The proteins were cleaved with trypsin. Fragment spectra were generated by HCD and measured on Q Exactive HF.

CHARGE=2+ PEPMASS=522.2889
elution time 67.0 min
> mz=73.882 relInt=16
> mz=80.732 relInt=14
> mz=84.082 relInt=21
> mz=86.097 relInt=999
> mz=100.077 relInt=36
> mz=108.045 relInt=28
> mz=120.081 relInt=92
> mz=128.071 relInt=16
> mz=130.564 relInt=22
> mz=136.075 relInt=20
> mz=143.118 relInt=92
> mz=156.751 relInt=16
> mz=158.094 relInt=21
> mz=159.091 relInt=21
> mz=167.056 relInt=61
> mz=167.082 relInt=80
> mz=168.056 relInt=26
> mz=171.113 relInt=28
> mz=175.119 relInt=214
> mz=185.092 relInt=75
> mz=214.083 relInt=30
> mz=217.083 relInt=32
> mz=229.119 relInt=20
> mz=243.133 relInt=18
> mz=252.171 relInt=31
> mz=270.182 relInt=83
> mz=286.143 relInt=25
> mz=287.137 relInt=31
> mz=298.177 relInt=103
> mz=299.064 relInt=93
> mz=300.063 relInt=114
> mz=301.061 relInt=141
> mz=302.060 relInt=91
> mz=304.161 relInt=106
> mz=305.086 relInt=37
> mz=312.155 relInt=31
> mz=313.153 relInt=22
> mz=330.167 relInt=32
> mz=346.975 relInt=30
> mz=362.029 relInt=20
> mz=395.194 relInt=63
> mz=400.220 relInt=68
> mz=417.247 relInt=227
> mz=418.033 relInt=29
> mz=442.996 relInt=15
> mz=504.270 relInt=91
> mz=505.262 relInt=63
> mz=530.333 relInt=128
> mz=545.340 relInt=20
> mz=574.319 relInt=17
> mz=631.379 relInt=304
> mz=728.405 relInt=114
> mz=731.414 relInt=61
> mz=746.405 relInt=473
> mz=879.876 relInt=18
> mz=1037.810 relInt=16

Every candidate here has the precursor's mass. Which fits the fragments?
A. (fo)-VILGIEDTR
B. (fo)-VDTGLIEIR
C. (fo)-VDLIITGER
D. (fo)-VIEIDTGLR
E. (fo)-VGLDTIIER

It's E: (fo)-VGLDTIIER.

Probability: 0.90
Peak annotations: {"175.119": "y1", "304.161": "y2", "417.247": "y3", "530.333": "y4", "631.379": "y5", "746.405": "y6", "128.071": "b1", "185.092": "b2", "298.177": "b3", "158.094": "y1-17", "287.137": "y2-17", "400.220": "y3-17", "167.082": "b2-18", "395.194": "b4-18", "100.077": "a1", "270.182": "a3", "143.118": "int. GL-28", "171.113": "int. GL", "217.083": "int. DT", "229.119": "int. LD", "243.133": "int. IE", "286.143": "int. GLD", "312.155": "int. LDT-18", "330.167": "int. LDT", "86.097": "immonium L/I"}